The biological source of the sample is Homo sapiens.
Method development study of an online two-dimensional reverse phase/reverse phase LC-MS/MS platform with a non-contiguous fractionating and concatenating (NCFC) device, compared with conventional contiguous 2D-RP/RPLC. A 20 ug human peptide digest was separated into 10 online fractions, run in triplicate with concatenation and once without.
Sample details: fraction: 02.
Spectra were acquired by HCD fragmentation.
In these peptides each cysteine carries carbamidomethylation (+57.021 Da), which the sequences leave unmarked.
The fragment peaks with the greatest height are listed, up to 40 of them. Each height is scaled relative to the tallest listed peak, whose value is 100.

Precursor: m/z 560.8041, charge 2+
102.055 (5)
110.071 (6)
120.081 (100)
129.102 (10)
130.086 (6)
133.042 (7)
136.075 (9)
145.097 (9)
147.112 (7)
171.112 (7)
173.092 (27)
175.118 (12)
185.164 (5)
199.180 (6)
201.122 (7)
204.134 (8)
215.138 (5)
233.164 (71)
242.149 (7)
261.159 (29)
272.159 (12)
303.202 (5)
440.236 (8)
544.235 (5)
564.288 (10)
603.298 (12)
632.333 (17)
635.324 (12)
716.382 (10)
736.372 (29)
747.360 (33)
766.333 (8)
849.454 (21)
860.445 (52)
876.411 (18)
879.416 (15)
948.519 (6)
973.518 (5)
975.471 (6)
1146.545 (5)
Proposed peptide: FLLDGSANVGK [99%]
Mods: none | Molecular formula: C50H81N13O16 | Intensity explained: 54% | Cleavages seen: 6 of 10 | Protein match: Collagen alpha-3(VI) chain (COL6A3, P12111) | Protein's organism: Homo sapiens | Order taken from the database: F1-L2, G5-N8
Assignments:
120.081 F immonium
129.102 y1-H2O
130.086 y1-NH3
147.112 y1
204.134 y2
233.164 a2
261.159 b2
303.202 y3
632.333 y7
747.360 y8
860.445 y9
Likely interfering peptide: TAVLTAFANGR (2+), giving b2 173.092, y1 175.118, b3 272.159, y5 564.288, y6 635.324, y7 736.372, y8 849.454, y9 948.519